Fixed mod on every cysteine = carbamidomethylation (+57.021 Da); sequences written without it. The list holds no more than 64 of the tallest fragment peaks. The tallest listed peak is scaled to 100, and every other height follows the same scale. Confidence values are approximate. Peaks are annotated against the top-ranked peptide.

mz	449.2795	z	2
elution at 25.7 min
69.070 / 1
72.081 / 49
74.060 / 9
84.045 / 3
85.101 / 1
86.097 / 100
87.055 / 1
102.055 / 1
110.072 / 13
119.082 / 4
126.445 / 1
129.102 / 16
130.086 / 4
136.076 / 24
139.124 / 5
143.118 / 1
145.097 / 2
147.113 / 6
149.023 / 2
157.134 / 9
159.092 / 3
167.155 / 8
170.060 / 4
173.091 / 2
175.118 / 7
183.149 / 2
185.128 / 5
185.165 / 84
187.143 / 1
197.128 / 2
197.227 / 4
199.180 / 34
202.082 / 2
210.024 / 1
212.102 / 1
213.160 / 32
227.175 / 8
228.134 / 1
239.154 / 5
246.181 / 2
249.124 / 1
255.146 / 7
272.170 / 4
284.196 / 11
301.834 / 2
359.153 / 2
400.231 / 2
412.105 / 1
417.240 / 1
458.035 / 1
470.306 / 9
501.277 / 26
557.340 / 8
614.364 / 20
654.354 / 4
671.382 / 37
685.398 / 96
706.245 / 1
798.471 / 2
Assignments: 72.081 -> immonium V | 74.060 -> immonium T | 84.045 -> immonium Q-NH3 | 86.097 -> immonium L/I | 157.134 -> internal-IA-CO | 175.118 -> y1 | 185.128 -> internal-IA | 185.165 -> a2 | 213.160 -> b2 | 255.146 -> y2-NH3 | 272.170 -> y2 | 284.196 -> b3 | 400.231 -> y3 | 501.277 -> y4 | 614.364 -> y5 | 685.398 -> y6
Suggested sequence: VIAITQPR 99%
Molecular formula: C40H72N12O11; Monoisotopic mass: 896.5444 Da; Precursor error: +0.1 ppm; Backbone bonds with an ion: 6 of 7; Neutral mass: 896.544 Da

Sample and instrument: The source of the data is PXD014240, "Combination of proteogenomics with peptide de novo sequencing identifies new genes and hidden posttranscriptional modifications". The sample analysed here came from Sordaria macrospora. Conditions of this sample: strain: R19027 (wild type); genotype: wild type; genome: PRJNA391581; material: mycelium; time: 7 days; medium: BMM liquid medium; method: trypsin digestion, pH 8. The protease here was trypsin.